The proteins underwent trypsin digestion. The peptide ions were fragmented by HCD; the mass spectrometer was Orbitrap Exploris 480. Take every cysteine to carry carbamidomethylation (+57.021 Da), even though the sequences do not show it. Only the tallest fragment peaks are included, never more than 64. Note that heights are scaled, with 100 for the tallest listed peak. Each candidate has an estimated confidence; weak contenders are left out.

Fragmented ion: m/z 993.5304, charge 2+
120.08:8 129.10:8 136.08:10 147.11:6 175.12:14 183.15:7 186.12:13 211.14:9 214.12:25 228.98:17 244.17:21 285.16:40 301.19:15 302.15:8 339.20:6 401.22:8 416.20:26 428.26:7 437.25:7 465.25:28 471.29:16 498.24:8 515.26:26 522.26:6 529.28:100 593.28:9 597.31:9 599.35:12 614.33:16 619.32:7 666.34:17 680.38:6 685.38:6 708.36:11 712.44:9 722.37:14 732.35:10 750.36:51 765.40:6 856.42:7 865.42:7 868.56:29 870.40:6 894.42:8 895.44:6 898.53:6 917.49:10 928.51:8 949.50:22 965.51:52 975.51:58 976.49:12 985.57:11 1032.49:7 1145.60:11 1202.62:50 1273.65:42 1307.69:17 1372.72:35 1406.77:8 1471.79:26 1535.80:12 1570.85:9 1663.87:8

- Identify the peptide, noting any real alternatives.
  {"NVAMVVVAGCSSVIQGIGPK": "very high"}

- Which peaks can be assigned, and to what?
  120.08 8 n/a
129.10 8 y1-H2O
136.08 10 n/a
147.11 6 y1
175.12 14 n/a
183.15 7 n/a
186.12 13 a2
211.14 9 n/a
214.12 25 b2
228.98 17 n/a
244.17 21 y2
285.16 40 b3
301.19 15 y3
302.15 8 internal VAM
339.20 6 n/a
401.22 8 internal VAMV
416.20 26 b4
428.26 7 n/a
437.25 7 n/a
465.25 28 n/a
471.29 16 y5
498.24 8 b5-NH3
515.26 26 b5
522.26 6 n/a
529.28 100 n/a
593.28 9 n/a
597.31 9 b6-NH3
599.35 12 y6
614.33 16 b6
619.32 7 n/a
666.34 17 n/a
680.38 6 n/a
685.38 6 n/a
708.36 11 n/a
712.44 9 y7
722.37 14 n/a
732.35 10 n/a
750.36 51 n/a
765.40 6 n/a
856.42 7 n/a
865.42 7 n/a
868.56 29 n/a
870.40 6 n/a
894.42 8 n/a
895.44 6 n/a
898.53 6 y9
917.49 10 n/a
928.51 8 n/a
949.50 22 n/a
965.51 52 n/a
975.51 58 n/a
976.49 12 n/a
985.57 11 y10
1032.49 7 n/a
1145.60 11 y11
1202.62 50 y12
1273.65 42 y13
1307.69 17 n/a
1372.72 35 y14
1406.77 8 n/a
1471.79 26 y15
1535.80 12 n/a
1570.85 9 y16
1663.87 8 n/a

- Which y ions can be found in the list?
  y1, y2, y3, y5, y6, y7, y9, y10, y11, y12, y13, y14, y15 and y16.